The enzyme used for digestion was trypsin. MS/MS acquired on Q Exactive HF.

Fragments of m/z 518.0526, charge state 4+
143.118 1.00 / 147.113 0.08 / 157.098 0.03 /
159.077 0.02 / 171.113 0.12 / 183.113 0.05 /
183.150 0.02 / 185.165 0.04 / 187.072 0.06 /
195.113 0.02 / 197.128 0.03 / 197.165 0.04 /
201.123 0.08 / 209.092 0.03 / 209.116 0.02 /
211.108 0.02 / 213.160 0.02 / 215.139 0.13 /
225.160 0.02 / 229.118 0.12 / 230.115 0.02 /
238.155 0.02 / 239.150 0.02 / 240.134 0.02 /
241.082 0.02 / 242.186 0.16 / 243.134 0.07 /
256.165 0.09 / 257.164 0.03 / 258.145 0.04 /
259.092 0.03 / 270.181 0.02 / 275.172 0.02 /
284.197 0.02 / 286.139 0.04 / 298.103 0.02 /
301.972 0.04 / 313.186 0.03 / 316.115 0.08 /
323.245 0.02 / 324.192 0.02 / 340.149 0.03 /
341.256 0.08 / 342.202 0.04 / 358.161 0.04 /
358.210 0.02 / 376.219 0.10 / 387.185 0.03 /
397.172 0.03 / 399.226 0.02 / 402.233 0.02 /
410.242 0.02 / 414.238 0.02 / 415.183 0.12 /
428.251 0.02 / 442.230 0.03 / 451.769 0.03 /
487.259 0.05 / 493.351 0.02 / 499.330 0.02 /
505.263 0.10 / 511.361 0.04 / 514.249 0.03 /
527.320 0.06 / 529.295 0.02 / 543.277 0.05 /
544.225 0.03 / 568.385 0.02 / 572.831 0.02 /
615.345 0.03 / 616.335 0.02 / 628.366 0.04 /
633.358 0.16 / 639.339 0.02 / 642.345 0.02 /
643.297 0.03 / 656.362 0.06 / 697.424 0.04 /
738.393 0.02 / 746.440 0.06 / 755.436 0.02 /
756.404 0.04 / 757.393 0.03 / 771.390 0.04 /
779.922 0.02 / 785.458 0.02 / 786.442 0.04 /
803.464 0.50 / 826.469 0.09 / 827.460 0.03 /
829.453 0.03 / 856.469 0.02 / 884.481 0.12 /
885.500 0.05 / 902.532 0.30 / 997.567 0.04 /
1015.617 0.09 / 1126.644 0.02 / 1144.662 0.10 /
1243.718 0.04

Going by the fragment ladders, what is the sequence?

The precursor appears at m/z 518.0526 with charge 4+; its neutral mass is 2068.181 Da.

y series, C-terminal residue first, counted from water plus a proton (19.018):
y1 147.113: +128.095 = K
y2 275.172: +128.059 = Q
y3 376.219: +101.047 = T
y4 505.263: +129.044 = E
y5 633.358: +128.095 = K
y6 746.440: +113.082 = L/I
y7 803.464: +57.024 = G
y8 902.532: +99.068 = V
y9 1015.617: +113.085 = L/I
y10 1144.662: +129.045 = E
y11 1243.718: +99.056 = V
The gap from the last y ion to the whole peptide (MH+) is 825.47, which corresponds to a stretch of undetermined residues

b series, reading in from the N-terminus, initial value a proton (1.007):
b2 171.113: +170.106 = perhaps A + V, or G + L/I (order unknown)
b3 284.197: +113.084 = L/I
b5 511.361: +227.164 = perhaps K + V (order unknown)
b6 568.385: +57.024 = G
b7 697.424: +129.039 = E
b8 826.469: +129.045 = E

Result: <gap 170.106>L<gap 227.164>GEEVELVGLKETQK, incomplete where a mass is shown. Any L could be I.

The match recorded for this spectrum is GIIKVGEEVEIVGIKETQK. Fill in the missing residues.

170.106 = GI (calculated 170.106)
227.164 = KV (calculated 227.163)
Calculated mass 2068.178 Da; observed 2068.181 Da.

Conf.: 99%
Annotation: 143.118 (a2) | 147.113 (y1) | 157.098 (int(VG)) | 159.077 (int(GE-CO)) | 171.113 (b2) | 185.165 (int(IV-CO)) | 187.072 (int(GE)) | 201.123 (int(EV-CO)) | 211.108 (int(EV-H2O)) | 213.160 (int(IV)) | 215.139 (int(EI-CO)) | 229.118 (int(EV)) | 230.115 (int(TQ)) | 241.082 (int(EE-H2O)) | 242.186 (int(IK)) | 243.134 (int(EI)) | 258.145 (y2-NH3) | 259.092 (int(EE)) | 270.181 (int(IVG)) | 275.172 (y2) | 284.197 (b3) | 286.139 (int(VGE)) | 298.103 (int(GEE-H2O)) | 316.115 (int(GEE)) | 324.192 (int(VEI-H2O)) | 340.149 (int(EEV-H2O)) | 341.256 (int(IKV)) | 342.202 (int(VEI)) | 358.161 (int(EEV)) | 358.210 (y3-H2O) | 376.219 (y3) | 399.226 (int(EIVG)) | 402.233 (y7 2+) | 415.183 (int(VGEE)) | 428.251 (int(GIKE)) | 451.769 (y8 2+) | 493.351 (b5-H2O) | 505.263 (y4) | 511.361 (b5) | 568.385 (b6) | 572.831 (y10 2+) | 615.345 (y5-H2O) | 616.335 (y5-NH3) | 633.358 (y5) | 697.424 (b7) | 746.440 (y6) | 779.922 (y14 2+) | 785.458 (y7-H2O) | 786.442 (y7-NH3) | 803.464 (y7) | 826.469 (b8) | 829.453 (y15 2+) | 885.500 (y8-NH3) | 902.532 (y8) | 1015.617 (y9) | 1126.644 (y10-H2O) | 1144.662 (y10) | 1243.718 (y11)